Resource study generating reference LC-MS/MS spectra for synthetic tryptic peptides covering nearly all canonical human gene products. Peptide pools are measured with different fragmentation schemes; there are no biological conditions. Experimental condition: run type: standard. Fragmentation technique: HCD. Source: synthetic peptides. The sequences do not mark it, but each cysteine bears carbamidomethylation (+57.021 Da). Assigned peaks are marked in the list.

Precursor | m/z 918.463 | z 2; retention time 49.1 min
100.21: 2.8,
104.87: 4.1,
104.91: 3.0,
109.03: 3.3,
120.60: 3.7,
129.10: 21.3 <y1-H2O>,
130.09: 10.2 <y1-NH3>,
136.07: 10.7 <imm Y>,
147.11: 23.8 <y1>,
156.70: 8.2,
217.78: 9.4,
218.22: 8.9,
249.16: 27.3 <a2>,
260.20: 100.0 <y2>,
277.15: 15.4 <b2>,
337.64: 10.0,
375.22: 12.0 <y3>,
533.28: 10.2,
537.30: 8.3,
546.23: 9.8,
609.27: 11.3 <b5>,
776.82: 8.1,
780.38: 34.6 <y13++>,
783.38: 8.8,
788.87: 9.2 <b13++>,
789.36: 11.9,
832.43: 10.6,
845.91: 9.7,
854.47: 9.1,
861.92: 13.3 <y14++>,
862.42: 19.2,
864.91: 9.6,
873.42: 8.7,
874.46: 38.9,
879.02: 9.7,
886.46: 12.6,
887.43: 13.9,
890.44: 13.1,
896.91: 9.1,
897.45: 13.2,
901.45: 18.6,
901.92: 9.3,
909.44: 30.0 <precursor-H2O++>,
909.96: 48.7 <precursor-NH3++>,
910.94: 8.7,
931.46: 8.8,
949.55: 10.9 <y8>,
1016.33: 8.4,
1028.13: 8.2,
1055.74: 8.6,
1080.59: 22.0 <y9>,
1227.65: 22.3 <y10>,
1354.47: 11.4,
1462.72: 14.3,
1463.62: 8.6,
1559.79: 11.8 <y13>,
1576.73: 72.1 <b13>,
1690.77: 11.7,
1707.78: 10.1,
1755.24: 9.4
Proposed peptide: LYSNMFMFRASLDLK
Confidence: 99%
Other candidates: none close
Explained intensity: 54% | Bond coverage: 8 of 14 | Observed mass: 1834.911 Da